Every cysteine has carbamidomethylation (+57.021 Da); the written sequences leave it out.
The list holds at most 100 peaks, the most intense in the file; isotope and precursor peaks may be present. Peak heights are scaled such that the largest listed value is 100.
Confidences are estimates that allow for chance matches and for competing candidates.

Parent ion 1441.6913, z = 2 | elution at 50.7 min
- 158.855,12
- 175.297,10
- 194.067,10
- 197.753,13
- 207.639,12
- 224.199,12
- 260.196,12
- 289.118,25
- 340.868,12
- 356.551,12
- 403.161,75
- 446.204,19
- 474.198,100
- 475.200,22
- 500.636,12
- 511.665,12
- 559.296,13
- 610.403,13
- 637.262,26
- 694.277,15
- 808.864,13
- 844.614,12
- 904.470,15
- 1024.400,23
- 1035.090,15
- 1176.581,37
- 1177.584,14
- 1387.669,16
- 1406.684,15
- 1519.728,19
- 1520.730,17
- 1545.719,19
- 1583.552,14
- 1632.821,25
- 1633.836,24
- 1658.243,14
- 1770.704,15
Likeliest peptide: (+26.02)-FDNAYGTNDLILNTQGNTTSNNEVLK (0.40)
Precursor neutral mass: 2881.368 Da
Peak annotations: 260.196 (y2+), 289.118 (b2+), 403.161 (b3+), 446.204 (a4+), 474.198 (b4+), 475.200 (b4+ isotope), 637.262 (b5+), 694.277 (b6+), 904.470 (y8+), 1024.400 (b9+), 1176.581 (y11+), 1177.584 (y11+ isotope), 1387.669 (y13-H2O+), 1519.728 (y14+), 1520.730 (y14+ isotope), 1632.821 (y15+), 1633.836 (y15+ isotope)

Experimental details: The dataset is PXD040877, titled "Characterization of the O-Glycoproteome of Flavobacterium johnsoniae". Origin (species): Flavobacterium johnsoniae UW101. The sample: strain: UW101; extract: SDS-PAGE gel bands, trypsin digest. The peptides result from digestion with trypsin. The instrument in this experiment was Orbitrap Fusion Lumos.